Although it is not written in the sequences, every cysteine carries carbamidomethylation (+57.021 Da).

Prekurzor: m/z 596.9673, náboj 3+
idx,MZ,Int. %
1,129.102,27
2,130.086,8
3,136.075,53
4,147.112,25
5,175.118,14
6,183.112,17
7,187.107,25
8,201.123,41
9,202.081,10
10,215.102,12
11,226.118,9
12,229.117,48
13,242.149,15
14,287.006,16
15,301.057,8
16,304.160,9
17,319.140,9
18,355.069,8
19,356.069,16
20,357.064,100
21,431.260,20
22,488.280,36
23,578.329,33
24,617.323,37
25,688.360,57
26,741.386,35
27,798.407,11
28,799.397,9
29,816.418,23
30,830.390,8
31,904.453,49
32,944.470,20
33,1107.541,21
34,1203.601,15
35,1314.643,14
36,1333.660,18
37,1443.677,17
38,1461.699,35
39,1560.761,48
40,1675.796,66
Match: IDVEEGNKYYFGNIK (prob. 0.99)
Modifications: none; Calculated monoisotopic mass: 1787.8730 Da; Bonds covered: 9 of 14
Ion assignments:
1675.796: y14
136.075: imm. Y
904.453: y7
229.117: b2
1560.761: y13
201.123: a2
1461.699: y12
741.386: y6
578.329: y5
129.102: y1-H2O
187.107: internal-DV-CO
147.112: y1
431.260: y4
1443.677: y12-H2O
1203.601: y10
1314.643: y11-H2O
215.102: internal-DV
319.140: internal-FGN
130.086: y1-NH3

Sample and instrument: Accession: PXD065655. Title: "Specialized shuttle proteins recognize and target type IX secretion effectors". The sample was prepared from Flavobacterium johnsoniae. Sample conditions: strain: CJ1827 (streptomycin-resistant derivative of ATCC 17061); material: cell lysate; medium: Casitone Yeast Extract (CYE); extract: anti-GFP co-immunoprecipitation after DSSO cross-linking. The sample was digested using trypsin. Instrument = Q Exactive Plus. Note that fragments of known charge are reported as if singly charged.